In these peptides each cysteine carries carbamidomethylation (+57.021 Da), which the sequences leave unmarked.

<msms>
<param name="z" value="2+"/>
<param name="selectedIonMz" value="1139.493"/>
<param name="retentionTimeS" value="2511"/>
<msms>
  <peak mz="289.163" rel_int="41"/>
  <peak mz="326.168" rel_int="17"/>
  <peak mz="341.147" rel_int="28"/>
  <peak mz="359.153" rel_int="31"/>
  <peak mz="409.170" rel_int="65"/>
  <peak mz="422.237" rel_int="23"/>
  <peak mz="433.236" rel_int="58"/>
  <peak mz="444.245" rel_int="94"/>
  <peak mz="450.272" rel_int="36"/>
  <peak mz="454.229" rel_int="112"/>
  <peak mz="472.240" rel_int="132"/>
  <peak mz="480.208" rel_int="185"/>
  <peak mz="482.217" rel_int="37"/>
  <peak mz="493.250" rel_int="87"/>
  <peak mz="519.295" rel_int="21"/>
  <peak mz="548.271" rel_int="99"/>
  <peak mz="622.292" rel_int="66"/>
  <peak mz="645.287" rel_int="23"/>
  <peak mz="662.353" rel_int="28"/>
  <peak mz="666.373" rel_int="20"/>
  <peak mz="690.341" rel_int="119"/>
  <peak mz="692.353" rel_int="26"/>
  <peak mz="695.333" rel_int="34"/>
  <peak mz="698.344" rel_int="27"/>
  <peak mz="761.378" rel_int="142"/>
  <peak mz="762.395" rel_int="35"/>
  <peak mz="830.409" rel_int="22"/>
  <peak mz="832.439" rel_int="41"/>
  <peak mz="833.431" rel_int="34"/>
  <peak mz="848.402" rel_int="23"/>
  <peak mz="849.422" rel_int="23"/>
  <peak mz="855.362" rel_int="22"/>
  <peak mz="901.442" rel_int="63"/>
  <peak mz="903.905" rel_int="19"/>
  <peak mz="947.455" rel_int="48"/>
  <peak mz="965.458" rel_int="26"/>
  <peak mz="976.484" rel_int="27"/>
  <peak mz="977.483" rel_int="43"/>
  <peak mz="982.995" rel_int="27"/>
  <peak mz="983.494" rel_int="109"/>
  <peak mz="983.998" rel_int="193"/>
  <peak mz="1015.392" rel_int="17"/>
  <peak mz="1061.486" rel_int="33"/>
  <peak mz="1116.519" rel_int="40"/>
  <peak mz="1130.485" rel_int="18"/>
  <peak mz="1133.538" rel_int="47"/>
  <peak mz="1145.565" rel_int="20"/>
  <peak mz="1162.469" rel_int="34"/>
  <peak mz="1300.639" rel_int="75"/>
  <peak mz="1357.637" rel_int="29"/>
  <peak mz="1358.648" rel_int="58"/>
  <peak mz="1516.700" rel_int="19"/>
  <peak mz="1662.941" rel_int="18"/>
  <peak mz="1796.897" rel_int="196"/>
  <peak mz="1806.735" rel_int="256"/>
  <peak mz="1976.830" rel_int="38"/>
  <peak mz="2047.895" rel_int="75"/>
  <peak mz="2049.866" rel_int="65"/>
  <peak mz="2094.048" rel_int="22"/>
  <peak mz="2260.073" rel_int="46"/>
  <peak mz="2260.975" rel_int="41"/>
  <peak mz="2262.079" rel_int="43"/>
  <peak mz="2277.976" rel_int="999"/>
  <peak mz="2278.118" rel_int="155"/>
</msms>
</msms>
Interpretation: TEAGLPEDGFVFCCFN(deam)GTQK [98%]
Elemental formula: C99H144N24O34S2
Calculated mass: 2276.9718 Da
Share of listed intensity explained: 46%
Bond coverage: 11 of 19
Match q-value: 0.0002
Protein match: protein O-GlcNAc transferase (CCNA_01164, A0A0H3C799)
Protein's organism: Caulobacter vibrioides
Peak labels: parent (2277.976), y15 (1806.735), b5 (472.240), b5-18 (454.229), y5 (548.271), a5 (444.245), y18 (2047.895), y4 (433.236), b11 (1116.519), y17 (1976.830), y6 (695.333), y9 (1162.469), b4 (359.153), b4-18 (341.147), b7 (698.344), internal PEDGFV (645.287), y7 (855.362), parent-18^2 (1130.485), y8 (1015.392)

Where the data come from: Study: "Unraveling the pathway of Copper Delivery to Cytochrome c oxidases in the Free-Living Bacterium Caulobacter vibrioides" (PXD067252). The sample was prepared from Caulobacter vibrioides NA1000. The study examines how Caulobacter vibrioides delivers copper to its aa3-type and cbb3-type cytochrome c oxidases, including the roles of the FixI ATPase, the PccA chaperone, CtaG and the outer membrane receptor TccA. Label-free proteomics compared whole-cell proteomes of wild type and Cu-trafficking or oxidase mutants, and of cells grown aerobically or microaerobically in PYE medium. The sample: strain: NA1000; material: whole cells. Cleaved with trypsin. Recorded on timsTOF Pro.